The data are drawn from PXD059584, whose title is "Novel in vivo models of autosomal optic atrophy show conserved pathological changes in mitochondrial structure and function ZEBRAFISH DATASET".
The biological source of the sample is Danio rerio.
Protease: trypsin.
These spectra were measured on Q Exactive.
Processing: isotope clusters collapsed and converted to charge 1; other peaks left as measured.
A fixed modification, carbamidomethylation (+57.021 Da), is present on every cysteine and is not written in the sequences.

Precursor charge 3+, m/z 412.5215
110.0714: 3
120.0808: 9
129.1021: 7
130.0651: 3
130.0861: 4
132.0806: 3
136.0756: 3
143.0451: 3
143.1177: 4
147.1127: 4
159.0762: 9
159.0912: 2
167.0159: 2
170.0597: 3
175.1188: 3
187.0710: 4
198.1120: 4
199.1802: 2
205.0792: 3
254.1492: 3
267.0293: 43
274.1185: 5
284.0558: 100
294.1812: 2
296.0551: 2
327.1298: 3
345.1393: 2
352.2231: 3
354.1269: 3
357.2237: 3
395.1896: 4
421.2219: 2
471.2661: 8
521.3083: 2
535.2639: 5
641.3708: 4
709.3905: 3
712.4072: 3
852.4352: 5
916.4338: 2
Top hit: DWEM(ox)HVQFK (strong)
Mods: oxidation on M4 | Chemical formula: C56H78N14O16S | Calculated mass: 1234.5441 Da | Error: -1.2 ppm | Backbone bonds with an ion: 3 of 8 | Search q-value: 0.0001 | From protein: Lectin, mannose-binding 2 (lman2, A5PMC4) | Position in protein: 108-116 | Organism: Danio rerio | Order not shown by the fragments: D1-H5, V6-Q7
Explained peaks: 147.1127 = y_1+; 294.1812 = y_2+; 521.3083 = y_4+; 129.1021 = y_1-H2O+; 130.0861 = y_1-NH3+; 916.4338 = y_7-H2O+; 274.1185 = a_2+; 110.0714 = imm(H); 120.0808 = imm(F); 159.0912 = imm(W)